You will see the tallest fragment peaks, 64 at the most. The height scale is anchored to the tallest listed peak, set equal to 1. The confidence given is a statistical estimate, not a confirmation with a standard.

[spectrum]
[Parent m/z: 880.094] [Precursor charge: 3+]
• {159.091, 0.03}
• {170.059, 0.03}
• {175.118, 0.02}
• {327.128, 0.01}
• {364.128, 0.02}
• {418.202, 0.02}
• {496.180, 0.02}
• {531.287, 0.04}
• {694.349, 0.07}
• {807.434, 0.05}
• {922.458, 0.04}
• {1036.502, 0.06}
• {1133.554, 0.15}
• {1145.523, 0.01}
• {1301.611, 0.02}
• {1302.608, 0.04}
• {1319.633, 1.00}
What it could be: unidentified

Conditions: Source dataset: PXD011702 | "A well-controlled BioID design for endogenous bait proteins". Taxon: Homo sapiens. The study develops a BioID proximity-labelling design for endogenous p53 in which a T2A-BirA* module is knocked into the TP53 locus and a base editor converts T2A cleavage into a p53-BirA* fusion, giving isogenic control and bait populations. Endogenous-design samples are compared with forced overexpression of p53-BirA* and parental controls by label-free quantification after doxorubicin treatment, in biological triplicate. Conditions of this sample: strain: HCT116; material: cells; treatment: doxorubicin and biotin; dose: doxorubicin 1 µM; biotin 50 µM; time: 24 h; medium: McCoy's 5A with dialyzed FBS; extract: streptavidin enrichment of biotinylated proteins. Proteins were cut into peptides with trypsin. Spectrometer: Q Exactive. Fragments with a clear isotope pattern were recalculated as singly charged ions.